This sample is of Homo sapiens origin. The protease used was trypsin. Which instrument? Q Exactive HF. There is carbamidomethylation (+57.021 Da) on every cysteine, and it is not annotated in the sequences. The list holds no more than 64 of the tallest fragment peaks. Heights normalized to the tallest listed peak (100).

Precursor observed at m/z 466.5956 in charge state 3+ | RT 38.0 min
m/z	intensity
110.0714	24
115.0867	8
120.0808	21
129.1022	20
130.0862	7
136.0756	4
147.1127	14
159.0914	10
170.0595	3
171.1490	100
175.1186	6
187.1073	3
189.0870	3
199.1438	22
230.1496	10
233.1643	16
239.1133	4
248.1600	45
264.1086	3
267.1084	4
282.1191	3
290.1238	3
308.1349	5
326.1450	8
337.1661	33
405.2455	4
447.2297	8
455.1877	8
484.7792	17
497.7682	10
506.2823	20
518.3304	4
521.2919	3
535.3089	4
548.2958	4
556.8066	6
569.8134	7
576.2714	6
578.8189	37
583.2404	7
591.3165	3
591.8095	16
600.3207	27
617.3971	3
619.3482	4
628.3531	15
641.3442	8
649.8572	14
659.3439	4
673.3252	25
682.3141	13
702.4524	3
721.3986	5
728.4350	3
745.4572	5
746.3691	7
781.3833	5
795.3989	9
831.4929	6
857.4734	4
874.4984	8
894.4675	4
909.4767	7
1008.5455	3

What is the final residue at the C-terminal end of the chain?
K (lysine).

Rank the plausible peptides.
VVSTHEQVLR[+0.9840]TK
Assignment confidence: 90%

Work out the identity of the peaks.
110.07 = H immonium | 129.10 = y1-H2O | 130.09 = y1-NH3 | 147.11 = y1 | 171.15 = a2 | 187.11 = VS internal | 189.09 = ST internal | 199.14 = b2 | 230.15 = y2-H2O | 239.11 = TH internal | 248.16 = y2 | 267.11 = HE internal | 308.13 = STH-H2O internal | 326.15 = STH internal | 405.25 = y3 | 455.19 = STHE internal | 497.77 = y8-NH3++ | 506.28 = y8++ | 518.33 = y4 | 548.30 = y9-NH3++ | 556.81 = y9++ | 591.32 = y10-H2O++ | 591.81 = y10-NH3++ | 600.32 = y10++ | 617.40 = y5 | 641.34 = y11-NH3++ | 649.86 = y11++ | 728.44 = y6-NH3 | 745.46 = y6 | 781.38 = b7 | 857.47 = y7-NH3 | 874.50 = y7

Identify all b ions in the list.
b2 and b7.